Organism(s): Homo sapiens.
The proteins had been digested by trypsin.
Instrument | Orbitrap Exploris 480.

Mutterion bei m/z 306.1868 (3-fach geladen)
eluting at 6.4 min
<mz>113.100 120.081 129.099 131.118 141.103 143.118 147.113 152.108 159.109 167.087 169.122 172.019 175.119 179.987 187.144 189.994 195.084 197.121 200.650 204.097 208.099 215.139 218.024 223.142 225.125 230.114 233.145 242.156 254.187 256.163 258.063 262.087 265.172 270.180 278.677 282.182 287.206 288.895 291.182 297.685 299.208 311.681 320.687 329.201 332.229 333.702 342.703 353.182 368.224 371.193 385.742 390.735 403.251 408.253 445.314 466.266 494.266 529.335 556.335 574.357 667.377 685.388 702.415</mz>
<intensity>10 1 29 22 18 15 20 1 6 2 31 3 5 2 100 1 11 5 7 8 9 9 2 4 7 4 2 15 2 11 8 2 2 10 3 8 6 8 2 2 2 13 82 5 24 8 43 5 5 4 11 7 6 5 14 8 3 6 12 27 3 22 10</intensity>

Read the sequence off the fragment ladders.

The precursor sits at m/z 306.1868 with charge 3+, so the neutral mass is 915.539 Da.

y ladder, read from the C-terminal end, beginning with water plus a proton (19.018):
y1 147.113: +128.095 = K
y2 332.229: +185.116 = K(+57.02)
y3 445.314: +113.085 = L/I
y4 574.357: +129.043 = E
y5 702.415: +128.058 = Q
The whole peptide (MH+) lies 214.13 above the last y ion, matching a gap that could be L/I + T

Reading, N- to C-terminus: <gap 214.13>QELK[+57.0215]K (unresolved stretches are given as masses). I and L are not distinguished.

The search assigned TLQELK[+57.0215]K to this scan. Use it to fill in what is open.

214.13: TL, 214.132 by calculation
The peptide's calculated mass is 915.539 Da.

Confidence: highly likely
Assigned peaks: 187.14 = a2; 342.70 = y5-H2O²⁺; 574.36 = y4; 332.23 = y2; 685.39 = y5-NH3; 147.11 = y1; 445.31 = y3; 702.42 = y5; 215.14 = b2; 353.18 = int LQE-H2O; 408.25 = y6²⁺; 371.19 = int LQE; 278.68 = y4-H2O²⁺